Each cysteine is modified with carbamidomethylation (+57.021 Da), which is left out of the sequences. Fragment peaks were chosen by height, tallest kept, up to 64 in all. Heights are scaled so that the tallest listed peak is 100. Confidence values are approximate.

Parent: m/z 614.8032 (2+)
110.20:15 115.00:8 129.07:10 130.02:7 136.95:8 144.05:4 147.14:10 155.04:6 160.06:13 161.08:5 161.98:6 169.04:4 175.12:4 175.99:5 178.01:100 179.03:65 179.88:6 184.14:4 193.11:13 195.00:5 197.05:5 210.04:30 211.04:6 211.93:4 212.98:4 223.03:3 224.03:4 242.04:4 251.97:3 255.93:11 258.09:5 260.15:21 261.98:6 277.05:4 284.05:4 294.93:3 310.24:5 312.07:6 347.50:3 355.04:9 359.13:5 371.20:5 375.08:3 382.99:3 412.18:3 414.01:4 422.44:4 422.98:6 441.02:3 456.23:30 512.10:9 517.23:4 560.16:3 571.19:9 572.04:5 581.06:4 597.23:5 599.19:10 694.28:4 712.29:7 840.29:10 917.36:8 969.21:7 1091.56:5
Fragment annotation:
147.14 → y(1)
260.15 → y(2)
517.23 → y(4)
359.13 → y(6)^2+
917.36 → y(8)
312.07 → b(2)
441.02 → b(3)
512.10 → b(4)
599.19 → b(5)
712.29 → b(6)
840.29 → b(7)
129.07 → y(1)-H2O
371.20 → y(3)-H2O
694.28 → b(6)-H2O
284.05 → a(2)
571.19 → a(5)
110.20 → imm H
Candidates: {"(+43.01)-HMEASLQELK": "25%", "other": "75%"}

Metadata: Proteolysis: trypsin. Dissociation method: HCD. Fragment masses are of low resolution, good to about 0.5 m/z.